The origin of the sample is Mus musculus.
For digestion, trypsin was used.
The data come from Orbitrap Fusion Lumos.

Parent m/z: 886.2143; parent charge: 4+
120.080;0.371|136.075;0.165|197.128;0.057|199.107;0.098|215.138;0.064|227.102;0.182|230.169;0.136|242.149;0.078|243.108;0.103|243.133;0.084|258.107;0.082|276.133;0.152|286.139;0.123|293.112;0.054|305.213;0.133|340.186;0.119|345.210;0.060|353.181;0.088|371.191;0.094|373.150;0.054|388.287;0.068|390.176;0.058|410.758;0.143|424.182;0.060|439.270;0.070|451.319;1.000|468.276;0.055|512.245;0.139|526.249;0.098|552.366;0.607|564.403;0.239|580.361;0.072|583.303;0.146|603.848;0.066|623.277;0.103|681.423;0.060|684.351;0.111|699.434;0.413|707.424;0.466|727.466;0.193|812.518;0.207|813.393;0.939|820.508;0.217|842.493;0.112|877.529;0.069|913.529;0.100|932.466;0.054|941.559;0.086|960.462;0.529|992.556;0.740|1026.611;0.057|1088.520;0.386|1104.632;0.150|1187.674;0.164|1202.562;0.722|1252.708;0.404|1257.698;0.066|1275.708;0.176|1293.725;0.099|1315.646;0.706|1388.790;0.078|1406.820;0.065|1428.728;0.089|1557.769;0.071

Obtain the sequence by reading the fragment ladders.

With a charge of 4+, the precursor at m/z 886.2143 amounts to 3540.828 Da as a neutral molecule.

Start at 19.018 (water plus a proton) and follow the y series from the C-terminus:
y1 451.319: +432.301 = K(+304.21)
y2 552.366: +101.047 = T
y3 699.434: +147.068 = F
y4 812.518: +113.084 = L/I
y5 941.559: +129.041 = E
y6 1104.632: +163.073 = Y
What remains between the final y ion and the whole peptide (MH+)? 2437.20 = a gap, not read here

Starting from a proton (1.007), the b series reads from the N-terminus:
b1 468.276: +467.269 = Y with the terminal +304.21
b2 583.303: +115.027 = D
b3 684.351: +101.048 = T
b4 813.393: +129.042 = E
b5 960.462: +147.069 = F
b6 1088.520: +128.058 = Q
b7 1202.562: +114.042 = N
b8 1315.646: +113.084 = L/I
b9 1428.728: +113.082 = L/I
b10 1557.769: +129.041 = E

Across the two ladders, b 1557.769 to the complement of y 1104.632: 880.44 = a gap, not read here

What the steps support is [TMTpro]-YDTEFQNLLE(880.44 Da)YELFTK[TMTpro]; they leave the rest open. Read L as L or I.

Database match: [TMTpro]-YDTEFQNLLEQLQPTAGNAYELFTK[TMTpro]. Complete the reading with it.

QLQPTAGNA accounts for the 880.44 gap (calc. 880.440).
The whole peptide comes to 3540.827 Da, against 3540.828 measured.

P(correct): 99%
Peak assignments:
120.080	imm(F)
136.075	imm(Y)
199.107	PT internal
215.138	LE-CO internal
242.149	QL internal
243.108	QN internal
243.133	LE internal
258.107	EQ internal
276.133	FQ internal
293.112	YE internal
305.213	whole tag
353.181	LEQ-H2O internal
371.191	LEQ internal
390.176	FQN internal
451.319	y1
468.276	b1
512.245	PTAGNA internal
552.366	y2
583.303	b2
681.423	y3-H2O
684.351	b3
699.434	y3
812.518	y4
813.393	b4
932.466	a5
941.559	y5
960.462	b5
1088.520	b6
1104.632	y6
1202.562	b7
1315.646	b8
1428.728	b9
1557.769	b10
Further peaks fit a co-eluting peptide: [TMTpro]-TSTILGDITSIPELADYIK[TMTpro], 3+, precursor 886.84. Ions: y2 564.403, b4 707.424, y3 727.466, b5 820.508, y4 842.493, b6 877.529, y5 913.529, b7 992.556, y6 1026.611, y8 1252.708, b10 1293.725